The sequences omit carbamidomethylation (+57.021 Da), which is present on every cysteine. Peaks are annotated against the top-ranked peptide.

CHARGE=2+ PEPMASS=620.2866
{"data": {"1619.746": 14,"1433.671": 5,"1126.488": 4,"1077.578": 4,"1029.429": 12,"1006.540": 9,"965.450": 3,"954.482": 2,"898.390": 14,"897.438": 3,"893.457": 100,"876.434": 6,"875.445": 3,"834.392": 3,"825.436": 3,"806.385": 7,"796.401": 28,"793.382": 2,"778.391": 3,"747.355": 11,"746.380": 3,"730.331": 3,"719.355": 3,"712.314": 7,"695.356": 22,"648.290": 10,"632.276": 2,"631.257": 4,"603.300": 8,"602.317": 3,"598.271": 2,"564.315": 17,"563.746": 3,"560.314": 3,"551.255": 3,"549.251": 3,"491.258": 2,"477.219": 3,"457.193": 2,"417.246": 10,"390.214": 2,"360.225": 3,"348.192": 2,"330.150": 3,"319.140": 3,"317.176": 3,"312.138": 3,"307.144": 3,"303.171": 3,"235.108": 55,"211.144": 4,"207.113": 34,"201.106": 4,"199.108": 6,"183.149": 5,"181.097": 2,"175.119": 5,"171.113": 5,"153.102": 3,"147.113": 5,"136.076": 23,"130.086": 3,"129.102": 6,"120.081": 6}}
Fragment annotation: y1 = 175.119; y4 = 598.271; y5 = 712.314; y6 = 898.390; y7 = 1029.429; y8 = 1126.488; y8²⁺ = 563.746; b2 = 211.144; a2 = 183.149; imm(Y) = 136.076
Putative IDs:
1) LPMWNMYER, 45%
2) LPMWNM[Oxidation]FER, 45%
The fragments do not clearly separate these candidates.
Precursor neutral mass: 1238.559 Da

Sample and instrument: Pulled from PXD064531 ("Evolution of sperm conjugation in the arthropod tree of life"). The peptides result from digestion with trypsin. Spectra from Orbitrap Fusion Lumos.